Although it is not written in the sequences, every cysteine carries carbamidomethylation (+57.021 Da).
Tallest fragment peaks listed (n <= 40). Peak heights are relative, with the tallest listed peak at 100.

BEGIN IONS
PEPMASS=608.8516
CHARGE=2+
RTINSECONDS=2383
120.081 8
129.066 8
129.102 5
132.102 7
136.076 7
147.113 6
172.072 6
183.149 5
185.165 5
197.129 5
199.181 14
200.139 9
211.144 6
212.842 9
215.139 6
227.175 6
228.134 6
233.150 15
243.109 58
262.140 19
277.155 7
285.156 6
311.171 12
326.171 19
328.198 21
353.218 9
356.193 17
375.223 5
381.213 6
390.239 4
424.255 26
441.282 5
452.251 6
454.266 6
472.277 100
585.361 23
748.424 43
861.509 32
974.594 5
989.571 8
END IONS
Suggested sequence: AGNLLYLPLDK
Conf.: almost certain
Modifications: none; Molecular formula: C57H93N13O16; Calculated mass: 1215.6863 Da; Precursor error: +1.9 ppm; Explained intensity: 79%; Cleavages seen: 9 of 10; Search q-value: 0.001; Source protein: Protein HflK (hflK, A0A378K252); Location: 324-334; Species: Legionella pneumophila; Neutral mass: 1215.689 Da; Residues the ladder does not order: A1-G2
Assigned peaks: b2 = 129.066, y1-H2O = 129.102, immonium Y = 136.076, y1 = 147.113, internal-GN = 172.072, internal-LP-CO = 183.149, internal-LL-CO = 199.181, internal-NL-CO = 200.139, internal-LP = 211.144, internal-LL = 227.175, internal-NL = 228.134, b3 = 243.109, y2 = 262.140, internal-LY = 277.155, internal-GNL = 285.156, internal-PLD = 326.171, a4 = 328.198, b4 = 356.193, y3 = 375.223, internal-LLY = 390.239, b5-NH3 = 452.251, y4-H2O = 454.266, y4 = 472.277, y5 = 585.361, y6 = 748.424, y7 = 861.509, y8 = 974.594

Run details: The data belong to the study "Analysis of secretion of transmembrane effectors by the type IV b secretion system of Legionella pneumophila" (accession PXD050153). Organism: Legionella pneumophila. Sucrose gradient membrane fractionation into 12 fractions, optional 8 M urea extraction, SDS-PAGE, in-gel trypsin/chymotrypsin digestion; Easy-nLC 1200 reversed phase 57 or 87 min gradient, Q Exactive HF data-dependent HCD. Proteolysis: trypsin. Note that fragmentation was by HCD.